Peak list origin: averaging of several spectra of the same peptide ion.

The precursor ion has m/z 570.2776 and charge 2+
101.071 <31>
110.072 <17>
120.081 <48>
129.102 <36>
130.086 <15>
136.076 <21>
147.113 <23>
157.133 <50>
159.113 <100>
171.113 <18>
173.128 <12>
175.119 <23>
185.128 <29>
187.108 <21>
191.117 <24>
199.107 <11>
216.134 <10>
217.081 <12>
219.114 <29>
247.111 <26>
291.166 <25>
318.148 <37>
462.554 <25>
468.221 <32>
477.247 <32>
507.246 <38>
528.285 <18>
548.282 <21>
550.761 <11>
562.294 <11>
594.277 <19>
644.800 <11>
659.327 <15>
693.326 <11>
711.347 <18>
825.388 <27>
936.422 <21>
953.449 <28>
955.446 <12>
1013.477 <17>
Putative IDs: {"SVQNYAWGSK": "very high"}
Elemental formula: C51H74N14O16; Calculated mass: 1138.5407 Da; Explained intensity: 47%; Bond coverage: 7 of 9; Organism: Escherichia coli
Matched peaks: 147.11 is y1 | 291.17 is y3 | 477.25 is y4 | 548.28 is y5 | 711.35 is y6 | 825.39 is y7 | 953.45 is y8 | 187.11 is b2 | 129.10 is y1-H2O | 130.09 is y1-NH3 | 216.13 is y2-H2O | 936.42 is y8-NH3 | 468.22 is y8-H2O++ | 159.11 is a2 | 101.07 is Q immonium | 136.08 is Y immonium

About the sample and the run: Sample organism: Escherichia coli. Dissociation method: HCD.